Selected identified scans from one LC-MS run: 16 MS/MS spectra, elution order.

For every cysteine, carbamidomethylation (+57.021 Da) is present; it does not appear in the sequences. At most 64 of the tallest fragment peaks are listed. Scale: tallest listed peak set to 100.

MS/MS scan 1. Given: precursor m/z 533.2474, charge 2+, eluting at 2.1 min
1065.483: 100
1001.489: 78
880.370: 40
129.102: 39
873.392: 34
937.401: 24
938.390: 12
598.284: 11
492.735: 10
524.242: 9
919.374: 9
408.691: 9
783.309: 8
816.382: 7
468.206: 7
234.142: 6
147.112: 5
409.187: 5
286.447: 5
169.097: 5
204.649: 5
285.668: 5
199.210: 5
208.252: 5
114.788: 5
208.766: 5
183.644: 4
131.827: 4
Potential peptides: {"KGPAEDM[Oxidation]SSK": "99%"}
Mods: oxidation on M7 | Molecular formula: C42H72N12O18S | Theoretical neutral mass: 1064.4808 Da | Mass error: -0.5 ppm | Neutral mass: 1064.480 Da
Fragment ions: 129.102 (y1-H2O), 147.112 (y1), 169.097 (b2-NH3), 234.142 (y2), 468.206 (y4), 524.242 (precursor-H2O 2+), 598.284 (b6), 783.309 (y7), 873.392 (y9-CH4SO), 880.370 (y8), 919.374 (b9), 937.401 (y9), 1065.483 (precursor)

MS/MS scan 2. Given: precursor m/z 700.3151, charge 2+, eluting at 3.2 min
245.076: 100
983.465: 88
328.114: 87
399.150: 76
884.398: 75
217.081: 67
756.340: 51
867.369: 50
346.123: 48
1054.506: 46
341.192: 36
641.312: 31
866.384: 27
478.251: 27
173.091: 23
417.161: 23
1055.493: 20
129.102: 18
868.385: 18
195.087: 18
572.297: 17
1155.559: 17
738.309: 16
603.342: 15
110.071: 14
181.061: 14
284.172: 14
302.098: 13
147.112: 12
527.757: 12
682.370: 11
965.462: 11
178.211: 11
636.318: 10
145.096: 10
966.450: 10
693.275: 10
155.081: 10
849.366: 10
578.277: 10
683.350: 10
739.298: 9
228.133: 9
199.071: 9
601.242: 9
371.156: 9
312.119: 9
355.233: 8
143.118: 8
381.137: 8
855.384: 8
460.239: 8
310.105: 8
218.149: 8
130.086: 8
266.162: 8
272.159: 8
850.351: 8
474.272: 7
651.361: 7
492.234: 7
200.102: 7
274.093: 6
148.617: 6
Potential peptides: {"DETAVQDYHGHK": "99%"}
Mods: none | Molecular formula: C59H86N18O22 | Theoretical neutral mass: 1398.6164 Da | Mass error: -0.5 ppm | Neutral mass: 1398.616 Da
Fragment ions: 110.071 (immonium H), 129.102 (y1-H2O), 130.086 (y1-NH3), 145.096 (internal-TA-CO), 147.112 (y1), 155.081 (internal-TA-H2O), 173.091 (internal-TA), 195.087 (internal-HG), 217.081 (a2), 228.133 (internal-VQ), 245.076 (b2), 266.162 (y2-H2O), 272.159 (internal-TAV), 284.172 (y2), 328.114 (b3-H2O), 341.192 (y3), 346.123 (b3), 399.150 (b4-H2O), 417.161 (b4), 460.239 (y4-H2O), 478.251 (y4), 492.234 (y8 2+), 527.757 (y9 2+), 578.277 (y10 2+), 641.312 (y5), 756.340 (y6), 866.384 (y7-H2O), 867.369 (y7-NH3), 884.398 (y7), 965.462 (y8-H2O), 966.450 (y8-NH3), 983.465 (y8), 1054.506 (y9), 1155.559 (y10)

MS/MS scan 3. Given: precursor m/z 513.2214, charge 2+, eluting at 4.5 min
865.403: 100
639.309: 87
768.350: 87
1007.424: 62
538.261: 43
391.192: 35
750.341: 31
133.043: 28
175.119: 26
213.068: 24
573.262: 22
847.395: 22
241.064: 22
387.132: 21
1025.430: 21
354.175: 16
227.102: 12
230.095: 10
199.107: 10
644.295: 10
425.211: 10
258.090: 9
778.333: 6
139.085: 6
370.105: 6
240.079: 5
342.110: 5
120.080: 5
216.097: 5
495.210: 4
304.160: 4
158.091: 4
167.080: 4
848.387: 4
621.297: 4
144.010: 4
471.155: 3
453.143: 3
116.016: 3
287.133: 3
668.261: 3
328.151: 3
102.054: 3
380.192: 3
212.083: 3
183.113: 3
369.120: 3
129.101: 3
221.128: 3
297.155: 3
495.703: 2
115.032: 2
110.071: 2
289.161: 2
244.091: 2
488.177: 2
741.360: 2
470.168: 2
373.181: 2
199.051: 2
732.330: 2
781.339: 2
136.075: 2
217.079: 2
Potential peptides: {"CPETFSER": "99%"}
Mods: only the fixed ones | Molecular formula: C42H64N12O16S | Theoretical neutral mass: 1024.4284 Da | Mass error: -0.1 ppm | Neutral mass: 1024.428 Da
Fragment ions: 102.054 (immonium E), 120.080 (immonium F), 133.043 (a1), 158.091 (y1-NH3), 175.119 (y1), 199.107 (internal-PE-CO), 217.079 (internal-SE), 227.102 (internal-PE), 230.095 (a2), 240.079 (b2-H2O), 258.090 (b2), 287.133 (y2-NH3), 304.160 (y2), 328.151 (internal-PET), 369.120 (b3-H2O), 373.181 (y3-H2O), 387.132 (b3), 391.192 (y3), 470.168 (b4-H2O), 488.177 (b4), 538.261 (y4), 621.297 (y5-H2O), 639.309 (y5), 750.341 (y6-H2O), 768.350 (y6), 847.395 (y7-H2O), 865.403 (y7), 1025.430 (precursor)

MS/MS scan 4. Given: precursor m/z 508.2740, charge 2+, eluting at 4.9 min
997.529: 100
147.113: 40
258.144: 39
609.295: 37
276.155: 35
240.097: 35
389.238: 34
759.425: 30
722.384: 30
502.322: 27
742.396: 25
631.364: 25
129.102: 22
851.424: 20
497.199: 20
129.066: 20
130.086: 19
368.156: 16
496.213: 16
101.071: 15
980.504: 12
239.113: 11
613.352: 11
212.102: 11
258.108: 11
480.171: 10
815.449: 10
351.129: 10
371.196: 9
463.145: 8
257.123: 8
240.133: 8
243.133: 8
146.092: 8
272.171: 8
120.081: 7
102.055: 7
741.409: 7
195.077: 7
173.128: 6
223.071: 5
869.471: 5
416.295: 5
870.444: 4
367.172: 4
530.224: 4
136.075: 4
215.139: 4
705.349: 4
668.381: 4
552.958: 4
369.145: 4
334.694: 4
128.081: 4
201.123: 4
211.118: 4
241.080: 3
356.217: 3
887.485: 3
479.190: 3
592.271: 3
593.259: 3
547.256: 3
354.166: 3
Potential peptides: {"QQQELLEK": "99%"}
Mods: none | Molecular formula: C43H74N12O16 | Theoretical neutral mass: 1014.5346 Da | Mass error: -1.1 ppm | Neutral mass: 1014.533 Da
Fragment ions: 101.071 (a1), 102.055 (immonium E), 129.102 (y1-H2O), 130.086 (y1-NH3), 147.113 (y1), 215.139 (internal-EL-CO), 239.113 (b2-H2O), 240.097 (b2-NH3), 243.133 (internal-EL), 257.123 (b2), 258.108 (internal-QE), 258.144 (y2-H2O), 276.155 (y2), 356.217 (internal-ELL), 367.172 (b3-H2O), 368.156 (b3-NH3), 389.238 (y3), 496.213 (b4-H2O), 497.199 (b4-NH3), 502.322 (y4), 609.295 (b5-H2O), 613.352 (y5-H2O), 631.364 (y5), 722.384 (b6-H2O), 741.409 (y6-H2O), 742.396 (y6-NH3), 759.425 (y6), 851.424 (b7-H2O), 869.471 (y7-H2O), 887.485 (y7)

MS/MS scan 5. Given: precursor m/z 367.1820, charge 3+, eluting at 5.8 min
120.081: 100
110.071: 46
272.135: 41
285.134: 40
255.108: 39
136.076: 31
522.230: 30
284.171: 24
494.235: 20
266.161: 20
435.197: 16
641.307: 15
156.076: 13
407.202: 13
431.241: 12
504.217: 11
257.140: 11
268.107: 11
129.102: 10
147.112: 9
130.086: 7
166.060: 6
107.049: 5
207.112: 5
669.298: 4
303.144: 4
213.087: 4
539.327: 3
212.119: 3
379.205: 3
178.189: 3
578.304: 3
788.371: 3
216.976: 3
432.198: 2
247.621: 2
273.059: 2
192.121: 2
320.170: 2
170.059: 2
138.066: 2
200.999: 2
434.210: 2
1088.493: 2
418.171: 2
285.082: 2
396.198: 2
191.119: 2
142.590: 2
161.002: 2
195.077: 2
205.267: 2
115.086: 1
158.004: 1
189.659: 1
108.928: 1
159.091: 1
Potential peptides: {"DRYSFFHK": "99%"}
Mods: none | Molecular formula: C52H70N14O13 | Theoretical neutral mass: 1098.5247 Da | Mass error: -0.5 ppm | Neutral mass: 1098.524 Da
Fragment ions: 110.071 (immonium H), 120.081 (immonium F), 129.102 (y1-H2O), 130.086 (y1-NH3), 136.076 (immonium Y), 142.590 (y2 2+), 147.112 (y1), 255.108 (b2-NH3), 257.140 (internal-FH-CO), 266.161 (y2-H2O), 272.135 (b2), 284.171 (y2), 285.134 (internal-FH), 320.170 (internal-RY), 407.202 (a3), 418.171 (b3-NH3), 431.241 (y3), 435.197 (b3), 494.235 (a4), 504.217 (b4-H2O), 522.230 (b4), 578.304 (y4), 641.307 (a5), 669.298 (b5)

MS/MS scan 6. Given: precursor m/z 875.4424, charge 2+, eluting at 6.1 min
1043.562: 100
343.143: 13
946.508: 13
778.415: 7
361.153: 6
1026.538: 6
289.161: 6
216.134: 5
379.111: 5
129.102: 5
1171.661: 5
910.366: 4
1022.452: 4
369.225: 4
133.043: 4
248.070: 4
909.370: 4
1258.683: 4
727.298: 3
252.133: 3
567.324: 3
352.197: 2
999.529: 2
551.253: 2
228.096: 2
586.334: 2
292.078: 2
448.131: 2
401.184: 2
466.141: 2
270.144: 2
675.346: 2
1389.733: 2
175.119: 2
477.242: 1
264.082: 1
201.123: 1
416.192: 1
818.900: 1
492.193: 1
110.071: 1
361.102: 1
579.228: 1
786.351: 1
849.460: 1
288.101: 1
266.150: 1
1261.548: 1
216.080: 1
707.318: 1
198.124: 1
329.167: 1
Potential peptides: {"ISCMSKPPAPNPTPPR": "99%"}
Mods: only the fixed ones | Molecular formula: C75H124N22O22S2 | Theoretical neutral mass: 1748.8702 Da | Mass error: +0.0 ppm | Neutral mass: 1748.870 Da
Fragment ions: 133.043 (immonium C(cam)), 175.119 (y1), 198.124 (internal-SK-H2O), 201.123 (b2), 216.134 (internal-SK), 248.070 (internal-SC), 264.082 (internal-CM-CO), 266.150 (internal-PPA), 292.078 (internal-CM), 343.143 (b3-H2O), 352.197 (y3-NH3), 361.102 (internal-SCM-H2O), 361.153 (b3), 369.225 (y3), 379.111 (internal-SCM), 466.141 (internal-SCMS), 477.242 (internal-PPAPN), 492.193 (b4), 567.324 (y5), 579.228 (b5), 586.334 (y11 2+), 707.318 (b6), 778.415 (y7), 786.351 (b7-H2O), 818.900 (y15 2+), 849.460 (y8), 946.508 (y9), 1026.538 (y10-NH3), 1043.562 (y10), 1171.661 (y11), 1258.683 (y12), 1389.733 (y13)

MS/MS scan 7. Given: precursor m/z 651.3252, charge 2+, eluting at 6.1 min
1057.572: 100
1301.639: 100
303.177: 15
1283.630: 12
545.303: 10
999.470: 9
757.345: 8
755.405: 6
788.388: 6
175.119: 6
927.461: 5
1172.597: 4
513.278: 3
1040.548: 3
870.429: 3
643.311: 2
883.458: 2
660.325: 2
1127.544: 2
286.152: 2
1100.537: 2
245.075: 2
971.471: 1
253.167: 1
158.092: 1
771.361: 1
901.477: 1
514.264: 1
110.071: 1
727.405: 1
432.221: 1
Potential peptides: {"EDIRQDLEQR": "99%"}
Mods: none | Molecular formula: C52H88N18O21 | Theoretical neutral mass: 1300.6371 Da | Mass error: -1.0 ppm | Neutral mass: 1300.636 Da
Fragment ions: 158.092 (y1-NH3), 175.119 (y1), 245.075 (b2), 286.152 (y2-NH3), 303.177 (y2), 432.221 (y3), 513.278 (internal-DIRQ), 514.264 (b4), 545.303 (y4), 660.325 (y5), 757.345 (b6), 771.361 (y6-NH3), 788.388 (y6), 870.429 (b7), 927.461 (y7-NH3), 971.471 (a8), 999.470 (b8), 1040.548 (y8-NH3), 1057.572 (y8), 1172.597 (y9), 1301.639 (precursor)

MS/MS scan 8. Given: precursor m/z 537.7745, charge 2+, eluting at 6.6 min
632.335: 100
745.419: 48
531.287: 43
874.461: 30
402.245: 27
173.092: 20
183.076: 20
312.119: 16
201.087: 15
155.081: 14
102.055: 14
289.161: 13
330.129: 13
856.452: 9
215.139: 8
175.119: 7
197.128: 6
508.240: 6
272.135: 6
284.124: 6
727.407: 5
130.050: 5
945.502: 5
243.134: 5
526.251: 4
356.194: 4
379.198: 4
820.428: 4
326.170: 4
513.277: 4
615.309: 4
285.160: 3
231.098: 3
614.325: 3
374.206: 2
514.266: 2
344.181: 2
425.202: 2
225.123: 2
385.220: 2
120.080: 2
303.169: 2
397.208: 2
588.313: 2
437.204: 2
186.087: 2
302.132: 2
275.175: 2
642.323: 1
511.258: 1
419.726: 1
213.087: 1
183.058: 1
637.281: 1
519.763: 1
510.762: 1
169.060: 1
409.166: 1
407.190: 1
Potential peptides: {"EAELTEINR": "99%"}
Mods: none | Molecular formula: C44H75N13O18 | Theoretical neutral mass: 1073.5353 Da | Mass error: -0.8 ppm | Neutral mass: 1073.534 Da
Fragment ions: 102.055 (a1), 173.092 (a2), 175.119 (y1), 183.076 (b2-H2O), 197.128 (internal-LT-H2O), 201.087 (b2), 213.087 (internal-TE-H2O), 215.139 (internal-LT), 225.123 (internal-EL-H2O), 231.098 (internal-TE), 243.134 (internal-EL), 272.135 (y2-NH3), 289.161 (y2), 302.132 (a3), 312.119 (b3-H2O), 326.170 (internal-ELT-H2O), 330.129 (b3), 344.181 (internal-ELT), 385.220 (y3-NH3), 402.245 (y3), 425.202 (b4-H2O), 513.277 (y4-H2O), 514.266 (y4-NH3), 526.251 (b5-H2O), 531.287 (y4), 614.325 (y5-H2O), 615.309 (y5-NH3), 632.335 (y5), 727.407 (y6-H2O), 745.419 (y6), 856.452 (y7-H2O), 874.461 (y7), 945.502 (y8)

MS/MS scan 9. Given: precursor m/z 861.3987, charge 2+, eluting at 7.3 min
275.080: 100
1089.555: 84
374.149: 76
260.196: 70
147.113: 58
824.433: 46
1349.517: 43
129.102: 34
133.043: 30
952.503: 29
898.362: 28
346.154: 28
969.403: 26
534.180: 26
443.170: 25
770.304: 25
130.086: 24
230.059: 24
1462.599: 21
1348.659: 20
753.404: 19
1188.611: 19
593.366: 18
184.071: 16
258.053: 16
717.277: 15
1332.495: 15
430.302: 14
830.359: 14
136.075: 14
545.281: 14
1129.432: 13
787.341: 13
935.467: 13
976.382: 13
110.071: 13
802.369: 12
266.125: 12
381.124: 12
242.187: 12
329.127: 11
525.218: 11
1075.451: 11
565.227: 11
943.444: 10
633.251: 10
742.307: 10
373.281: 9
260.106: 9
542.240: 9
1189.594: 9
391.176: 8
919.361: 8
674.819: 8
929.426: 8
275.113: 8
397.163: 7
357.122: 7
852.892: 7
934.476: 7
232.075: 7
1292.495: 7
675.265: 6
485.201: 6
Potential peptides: {"CNVCVHQACYGILK": "99%"}
Mods: only the fixed ones | Molecular formula: C72H116N22O21S3 | Theoretical neutral mass: 1720.7848 Da | Mass error: -1.1 ppm | Neutral mass: 1720.783 Da
Fragment ions: 110.071 (immonium H), 129.102 (y1-H2O), 130.086 (y1-NH3), 133.043 (a1), 136.075 (immonium Y), 147.113 (y1), 232.075 (internal-AC), 242.187 (y2-H2O), 258.053 (b2-NH3), 260.106 (internal-VC), 260.196 (y2), 266.125 (internal-HQ), 275.080 (b2), 346.154 (a3), 357.122 (b3-NH3), 373.281 (y3), 374.149 (b3), 381.124 (internal-CYG), 397.163 (internal-CVH), 430.302 (y4), 485.201 (b8 2+), 534.180 (b4), 545.281 (y9 2+), 565.227 (b9 2+), 593.366 (y5), 633.251 (b5), 675.265 (b11 2+), 742.307 (a6), 753.404 (y6), 770.304 (b6), 824.433 (y7), 852.892 (precursor-NH3 2+), 898.362 (b7), 935.467 (y8-NH3), 952.503 (y8), 969.403 (b8), 1089.555 (y9), 1129.432 (b9), 1188.611 (y10), 1292.495 (b10), 1332.495 (b11-NH3), 1348.659 (y11), 1349.517 (b11), 1462.599 (b12)

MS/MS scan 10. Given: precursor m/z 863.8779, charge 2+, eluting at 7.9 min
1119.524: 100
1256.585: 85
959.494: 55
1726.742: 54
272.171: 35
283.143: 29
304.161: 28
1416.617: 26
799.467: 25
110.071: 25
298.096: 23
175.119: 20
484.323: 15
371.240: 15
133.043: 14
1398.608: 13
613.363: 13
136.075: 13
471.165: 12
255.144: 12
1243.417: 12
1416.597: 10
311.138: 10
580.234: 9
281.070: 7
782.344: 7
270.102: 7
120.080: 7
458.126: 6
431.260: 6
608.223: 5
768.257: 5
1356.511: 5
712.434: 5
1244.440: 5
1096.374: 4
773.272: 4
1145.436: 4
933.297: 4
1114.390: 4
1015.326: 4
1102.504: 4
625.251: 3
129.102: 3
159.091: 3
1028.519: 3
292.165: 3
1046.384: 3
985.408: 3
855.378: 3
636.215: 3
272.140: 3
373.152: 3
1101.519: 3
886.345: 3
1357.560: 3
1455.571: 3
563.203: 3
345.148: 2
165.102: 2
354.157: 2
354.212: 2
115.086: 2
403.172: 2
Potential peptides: {"YFCHCCSVEIVPR": "99%"}
Mods: only the fixed ones | Molecular formula: C74H111N21O21S3 | Theoretical neutral mass: 1725.7426 Da | Mass error: -0.8 ppm | Neutral mass: 1725.741 Da
Fragment ions: 110.071 (immonium H), 120.080 (immonium F), 133.043 (immonium C(cam)), 136.075 (immonium Y), 175.119 (y1), 255.144 (y2-NH3), 270.102 (internal-CH-CO), 272.171 (y2), 283.143 (a2), 298.096 (internal-CH), 311.138 (b2), 354.212 (y3-NH3), 371.240 (y3), 458.126 (internal-CHC), 471.165 (b3), 484.323 (y4), 580.234 (a4), 608.223 (b4), 613.363 (y5), 712.434 (y6), 768.257 (b5), 782.344 (y12 2+), 799.467 (y7), 959.494 (y8), 1015.326 (b7), 1096.374 (b8-H2O), 1101.519 (y9-H2O), 1102.504 (y9-NH3), 1114.390 (b8), 1119.524 (y9), 1243.417 (b9), 1256.585 (y10), 1356.511 (b10), 1398.608 (y11-H2O), 1416.617 (y11), 1455.571 (b11), 1726.742 (precursor)

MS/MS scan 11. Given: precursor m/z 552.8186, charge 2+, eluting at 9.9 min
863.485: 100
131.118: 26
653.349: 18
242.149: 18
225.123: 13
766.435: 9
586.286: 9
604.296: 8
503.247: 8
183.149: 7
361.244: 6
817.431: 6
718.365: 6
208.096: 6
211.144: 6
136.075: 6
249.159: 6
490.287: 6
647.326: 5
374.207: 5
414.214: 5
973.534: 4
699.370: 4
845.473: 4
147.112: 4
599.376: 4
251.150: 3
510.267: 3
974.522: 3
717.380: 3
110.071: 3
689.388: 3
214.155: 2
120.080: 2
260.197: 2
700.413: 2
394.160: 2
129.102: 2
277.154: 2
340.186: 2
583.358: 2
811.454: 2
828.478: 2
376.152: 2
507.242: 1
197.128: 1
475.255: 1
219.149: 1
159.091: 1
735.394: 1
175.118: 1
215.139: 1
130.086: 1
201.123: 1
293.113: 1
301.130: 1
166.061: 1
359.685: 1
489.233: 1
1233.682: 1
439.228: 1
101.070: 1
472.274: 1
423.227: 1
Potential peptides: {"LQPLYETLK": "99%"}
Mods: none | Molecular formula: C52H85N11O15 | Theoretical neutral mass: 1103.6227 Da | Mass error: -0.0 ppm | Neutral mass: 1103.623 Da
Fragment ions: 101.070 (immonium Q), 129.102 (y1-H2O), 130.086 (y1-NH3), 136.075 (immonium Y), 147.112 (y1), 183.149 (internal-PL-CO), 197.128 (internal-TL-H2O), 211.144 (internal-PL), 214.155 (a2), 215.139 (internal-TL), 225.123 (b2-NH3), 242.149 (b2), 249.159 (internal-LY-CO), 260.197 (y2), 277.154 (internal-LY), 293.113 (internal-YE), 361.244 (y3), 374.207 (internal-PLY), 376.152 (internal-YET-H2O), 394.160 (internal-YET), 472.274 (y4-H2O), 490.287 (y4), 503.247 (internal-PLYE), 507.242 (internal-LYET), 604.296 (internal-PLYET), 653.349 (y5), 717.380 (internal-PLYETL), 766.435 (y6), 845.473 (y7-H2O), 863.485 (y7), 973.534 (y8-H2O), 974.522 (y8-NH3)

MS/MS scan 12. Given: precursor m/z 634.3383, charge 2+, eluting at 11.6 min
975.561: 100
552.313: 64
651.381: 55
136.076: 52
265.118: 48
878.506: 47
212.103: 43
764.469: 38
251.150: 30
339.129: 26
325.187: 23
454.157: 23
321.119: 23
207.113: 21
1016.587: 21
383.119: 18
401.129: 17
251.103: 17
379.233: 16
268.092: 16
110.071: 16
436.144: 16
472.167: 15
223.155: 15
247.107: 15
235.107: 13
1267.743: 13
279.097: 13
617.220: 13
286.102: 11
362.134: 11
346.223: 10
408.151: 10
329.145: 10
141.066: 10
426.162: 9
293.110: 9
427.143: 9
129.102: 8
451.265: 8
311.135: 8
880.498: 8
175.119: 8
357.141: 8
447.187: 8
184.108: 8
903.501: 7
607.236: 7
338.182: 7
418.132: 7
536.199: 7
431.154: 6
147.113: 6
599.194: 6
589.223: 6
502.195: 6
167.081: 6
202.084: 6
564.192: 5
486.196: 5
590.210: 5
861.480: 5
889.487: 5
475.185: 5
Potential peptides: {"EYPNLVTIYR": "99%"}
Mods: none | Molecular formula: C59H90N14O17 | Theoretical neutral mass: 1266.6608 Da | Mass error: +1.0 ppm | Neutral mass: 1266.662 Da
Fragment ions: 136.076 (immonium Y), 175.119 (y1), 184.108 (internal-PN-CO), 212.103 (internal-PN), 265.118 (a2), 293.110 (b2), 325.187 (internal-PNL), 338.182 (y2), 451.265 (y3), 486.196 (b4-H2O), 552.313 (y4), 651.381 (y5), 764.469 (y6), 861.480 (y7-NH3), 878.506 (y7), 975.561 (y8)

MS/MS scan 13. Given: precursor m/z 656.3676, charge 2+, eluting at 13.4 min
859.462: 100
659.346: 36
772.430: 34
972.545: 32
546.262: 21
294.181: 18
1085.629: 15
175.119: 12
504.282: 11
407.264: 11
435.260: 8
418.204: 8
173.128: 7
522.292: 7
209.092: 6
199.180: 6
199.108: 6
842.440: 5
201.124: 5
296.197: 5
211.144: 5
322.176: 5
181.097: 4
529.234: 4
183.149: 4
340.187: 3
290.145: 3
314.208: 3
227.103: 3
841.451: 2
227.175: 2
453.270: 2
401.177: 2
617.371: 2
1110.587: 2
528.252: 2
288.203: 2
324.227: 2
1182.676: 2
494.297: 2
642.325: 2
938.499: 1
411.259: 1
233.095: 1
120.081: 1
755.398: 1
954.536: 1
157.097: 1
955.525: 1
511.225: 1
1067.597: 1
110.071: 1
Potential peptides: {"EPLLSLLQQDR": "99%"}
Mods: none | Molecular formula: C57H98N16O19 | Theoretical neutral mass: 1310.7194 Da | Mass error: +0.9 ppm | Neutral mass: 1310.721 Da
Fragment ions: 173.128 (internal-LS-CO), 175.119 (y1), 183.149 (internal-PL-CO), 199.108 (a2), 199.180 (internal-LL-CO), 201.124 (internal-LS), 209.092 (b2-H2O), 211.144 (internal-PL), 227.103 (b2), 227.175 (internal-LL), 290.145 (y2), 296.197 (internal-LLS-H2O), 314.208 (internal-LLS), 322.176 (b3-H2O), 324.227 (internal-PLL), 340.187 (b3), 401.177 (y3-NH3), 411.259 (internal-PLLS), 418.204 (y3), 435.260 (b4-H2O), 453.270 (b4), 522.292 (b5-H2O), 528.252 (y4-H2O), 529.234 (y4-NH3), 546.262 (y4), 642.325 (y5-NH3), 659.346 (y5), 755.398 (y6-NH3), 772.430 (y6), 841.451 (y7-H2O), 842.440 (y7-NH3), 859.462 (y7), 954.536 (y8-H2O), 955.525 (y8-NH3), 972.545 (y8), 1085.629 (y9), 1182.676 (y10)

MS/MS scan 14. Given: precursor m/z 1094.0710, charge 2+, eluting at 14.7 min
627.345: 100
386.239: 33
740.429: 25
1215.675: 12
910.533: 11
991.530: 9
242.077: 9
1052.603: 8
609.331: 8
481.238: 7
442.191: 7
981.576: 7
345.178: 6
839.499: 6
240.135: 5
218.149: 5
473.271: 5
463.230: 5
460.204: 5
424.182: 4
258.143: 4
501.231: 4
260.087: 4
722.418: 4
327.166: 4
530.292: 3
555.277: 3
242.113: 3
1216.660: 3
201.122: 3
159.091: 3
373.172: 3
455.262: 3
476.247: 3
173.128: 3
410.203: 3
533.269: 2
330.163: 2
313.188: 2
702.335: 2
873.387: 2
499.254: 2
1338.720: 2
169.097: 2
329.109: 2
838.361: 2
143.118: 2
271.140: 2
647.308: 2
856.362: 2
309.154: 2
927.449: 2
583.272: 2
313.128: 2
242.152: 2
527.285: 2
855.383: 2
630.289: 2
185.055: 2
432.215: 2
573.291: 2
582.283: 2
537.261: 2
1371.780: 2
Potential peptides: {"DSGISLENGVYAAAVLPGSPAAK": "99%"}
Mods: none | Molecular formula: C96H155N25O33 | Theoretical neutral mass: 2186.1219 Da | Mass error: +2.5 ppm | Neutral mass: 2186.127 Da
Fragment ions: 169.097 (internal-PA), 185.055 (b2-H2O), 201.122 (y2-NH3), 218.149 (y2), 240.135 (internal-PAA), 242.077 (b3-H2O), 242.113 (internal-PGS), 242.152 (internal-AAV), 258.143 (internal-SGI), 260.087 (b3), 271.140 (internal-NGV), 313.188 (internal-AAAV), 327.166 (internal-SPAA), 330.163 (internal-SLE), 345.178 (a4), 373.172 (b4), 386.239 (y4), 410.203 (internal-PGSPA), 442.191 (b5-H2O), 455.262 (y5-H2O), 460.204 (b5), 473.271 (y5), 481.238 (internal-PGSPAA), 530.292 (y6), 555.277 (b6-H2O), 573.291 (b6), 609.331 (y7-H2O), 627.345 (y7), 702.335 (b7), 722.418 (y8-H2O), 740.429 (y8), 839.499 (y9), 855.383 (b9-H2O), 856.362 (b9-NH3), 873.387 (b9), 910.533 (y10), 981.576 (y11), 1052.603 (y12), 1215.675 (y13), 1371.780 (y15)

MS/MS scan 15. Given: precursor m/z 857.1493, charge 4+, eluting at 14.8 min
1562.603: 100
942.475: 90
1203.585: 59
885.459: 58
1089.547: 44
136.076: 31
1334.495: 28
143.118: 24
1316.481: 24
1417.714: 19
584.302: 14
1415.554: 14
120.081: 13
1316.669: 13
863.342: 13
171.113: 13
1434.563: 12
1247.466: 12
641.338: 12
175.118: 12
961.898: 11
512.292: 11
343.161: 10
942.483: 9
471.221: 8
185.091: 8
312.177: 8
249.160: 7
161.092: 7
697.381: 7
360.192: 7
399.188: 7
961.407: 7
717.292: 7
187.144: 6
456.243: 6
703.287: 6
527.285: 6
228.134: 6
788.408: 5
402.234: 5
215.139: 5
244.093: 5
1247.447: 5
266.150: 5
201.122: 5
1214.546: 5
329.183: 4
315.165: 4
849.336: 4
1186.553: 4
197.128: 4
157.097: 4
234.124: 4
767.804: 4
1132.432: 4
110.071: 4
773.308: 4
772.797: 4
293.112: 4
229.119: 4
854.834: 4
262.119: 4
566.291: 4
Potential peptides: {"VAPSVDFDHSCSDSVEYLTLNFGPFETVHR": "90%"}
Mods: only the fixed ones | Molecular formula: C152H221N39O50S | Theoretical neutral mass: 3424.5670 Da | Mass error: +0.3 ppm | Neutral mass: 3424.568 Da
Fragment ions: 110.071 (immonium H), 120.081 (immonium F), 136.076 (immonium Y), 143.118 (a2), 171.113 (b2), 175.118 (y1), 312.177 (y2), 329.183 (internal-TLN), 399.188 (internal-PSVD), 512.292 (y4), 641.338 (y5), 788.408 (y6), 885.459 (y7), 942.483 (y8), 1089.547 (y9), 1186.553 (y10-NH3), 1203.585 (y10), 1316.669 (y11), 1417.714 (y12)

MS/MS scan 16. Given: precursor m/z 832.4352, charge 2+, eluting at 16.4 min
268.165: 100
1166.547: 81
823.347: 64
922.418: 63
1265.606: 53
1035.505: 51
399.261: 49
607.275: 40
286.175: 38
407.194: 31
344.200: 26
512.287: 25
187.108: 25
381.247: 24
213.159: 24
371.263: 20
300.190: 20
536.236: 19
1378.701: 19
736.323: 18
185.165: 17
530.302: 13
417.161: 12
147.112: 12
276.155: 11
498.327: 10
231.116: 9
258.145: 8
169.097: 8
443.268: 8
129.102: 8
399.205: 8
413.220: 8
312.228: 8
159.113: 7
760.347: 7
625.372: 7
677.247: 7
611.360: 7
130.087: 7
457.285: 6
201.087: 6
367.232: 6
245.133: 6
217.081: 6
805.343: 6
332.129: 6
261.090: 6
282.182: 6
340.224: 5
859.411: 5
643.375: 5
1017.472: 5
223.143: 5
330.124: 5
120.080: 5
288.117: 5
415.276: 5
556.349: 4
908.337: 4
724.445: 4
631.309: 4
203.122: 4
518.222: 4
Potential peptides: {"VSVIVMLVSEAEMEK": "99%"}
Mods: none | Molecular formula: C72H126N16O24S2 | Theoretical neutral mass: 1662.8572 Da | Mass error: -0.8 ppm | Neutral mass: 1662.856 Da
Fragment ions: 129.102 (y1-H2O), 130.087 (y1-NH3), 147.112 (y1), 159.113 (a2), 169.097 (b2-H2O), 185.165 (internal-VI-CO), 187.108 (b2), 201.087 (internal-EA), 203.122 (internal-VM-CO), 213.159 (internal-VI), 217.081 (internal-SE), 231.116 (internal-VM), 245.133 (internal-ML), 258.145 (y2-H2O), 261.090 (internal-EM), 268.165 (b3-H2O), 276.155 (y2), 282.182 (internal-SVI-H2O), 286.175 (b3), 288.117 (internal-SEA), 300.190 (internal-SVI), 312.228 (internal-VIV), 332.129 (internal-AEM), 344.200 (internal-IVM), 371.263 (a4), 381.247 (b4-H2O), 399.261 (b4), 407.194 (y3), 417.161 (internal-SEAE), 443.268 (internal-VIVM), 457.285 (internal-IVML), 498.327 (b5), 518.222 (y4-H2O), 536.236 (y4), 607.275 (y5), 611.360 (b6-H2O), 724.445 (b7-H2O), 736.323 (y6), 805.343 (y7-H2O), 823.347 (y7), 922.418 (y8), 1017.472 (y9-H2O), 1035.505 (y9), 1166.547 (y10), 1265.606 (y11), 1378.701 (y12)

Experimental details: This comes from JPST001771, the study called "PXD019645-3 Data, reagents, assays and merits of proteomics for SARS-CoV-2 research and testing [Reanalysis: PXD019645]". Sample conditions: material: cells. Protein digestion was performed with trypsin. Note that the instrument was Orbitrap Fusion Lumos.